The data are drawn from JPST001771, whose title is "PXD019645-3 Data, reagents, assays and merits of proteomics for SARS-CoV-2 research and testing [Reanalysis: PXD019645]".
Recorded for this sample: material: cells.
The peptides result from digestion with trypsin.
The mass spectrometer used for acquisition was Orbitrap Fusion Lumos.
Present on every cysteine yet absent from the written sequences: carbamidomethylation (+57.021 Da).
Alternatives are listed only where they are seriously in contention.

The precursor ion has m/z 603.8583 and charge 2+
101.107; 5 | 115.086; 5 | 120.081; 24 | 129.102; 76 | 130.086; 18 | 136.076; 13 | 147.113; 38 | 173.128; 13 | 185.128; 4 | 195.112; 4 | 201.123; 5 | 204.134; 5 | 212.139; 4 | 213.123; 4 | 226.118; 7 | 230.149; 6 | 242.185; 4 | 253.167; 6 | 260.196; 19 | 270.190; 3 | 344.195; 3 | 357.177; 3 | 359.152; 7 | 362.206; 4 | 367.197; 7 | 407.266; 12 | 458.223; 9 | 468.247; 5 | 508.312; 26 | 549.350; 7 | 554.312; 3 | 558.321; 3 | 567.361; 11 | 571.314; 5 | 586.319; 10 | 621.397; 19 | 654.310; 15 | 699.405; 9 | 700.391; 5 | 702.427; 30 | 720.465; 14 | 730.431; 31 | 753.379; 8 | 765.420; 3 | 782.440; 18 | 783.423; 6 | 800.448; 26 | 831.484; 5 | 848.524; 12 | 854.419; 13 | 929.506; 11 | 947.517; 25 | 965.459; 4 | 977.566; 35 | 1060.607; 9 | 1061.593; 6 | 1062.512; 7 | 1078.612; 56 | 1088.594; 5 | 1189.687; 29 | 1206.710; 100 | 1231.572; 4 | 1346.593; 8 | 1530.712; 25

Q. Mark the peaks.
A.
101.11,a1+
120.08,imm. F
129.10,y1-H2O+
130.09,y1-NH3+
147.11,y1+
212.14,b2-H2O+
213.12,b2-NH3+
230.15,b2+
242.19,y2-H2O+
260.20,y2+
344.20,ITF-H2O internal
357.18,EQV internal
362.21,ITF internal
407.27,y3+
458.22,TEQV internal
508.31,y4+
558.32,a5+
586.32,b5+
621.40,y5+
699.41,b6+
720.47,y6+
782.44,b7-H2O+
783.42,b7-NH3+
800.45,b7+
848.52,y7+
929.51,b8-H2O+
947.52,b8+
977.57,y8+
1060.61,b9+
1061.59,y9-NH3+
1078.61,y9+
1206.71,precursor+

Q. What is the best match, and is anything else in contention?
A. KTEQVITFLK, 99%

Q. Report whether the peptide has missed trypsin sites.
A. Missed cleavages: 1; C-terminal to K1.

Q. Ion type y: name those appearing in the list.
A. y1, y2, y3, y4, y5, y6, y7, y8 and y9.

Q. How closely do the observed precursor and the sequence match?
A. Against the calculated m/z of 603.8583, the error is +0.1 ppm.